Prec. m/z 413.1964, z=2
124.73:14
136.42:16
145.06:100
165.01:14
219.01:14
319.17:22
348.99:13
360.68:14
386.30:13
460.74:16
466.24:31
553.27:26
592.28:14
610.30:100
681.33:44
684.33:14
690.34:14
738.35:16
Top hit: SGAGSFGSR
Reliability: very high
Molecular formula: C33H52N12O13
Matched intensity: 74%
Bonds covered: 6 of 8
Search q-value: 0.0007
Protein's organism: Homo sapiens
Observed mass: 824.378 Da
Residues the ladder does not order: G7-R9
Assignments:
b2	145.06
y3	319.17
y8-H2O^2+	360.68
y4	466.24
y5	553.27
y6-H2O	592.28
y6	610.30
y7	681.33
y8	738.35

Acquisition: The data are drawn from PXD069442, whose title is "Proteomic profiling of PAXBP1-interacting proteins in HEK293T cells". Sampled organism(s): Homo sapiens. Sample details: strain: HEK293T; material: cells; extract: in-gel tryptic digest of gel slices. Enzymatic digestion was performed using trypsin. Mass spectrometer: Orbitrap Fusion. Fragmentation method: HCD.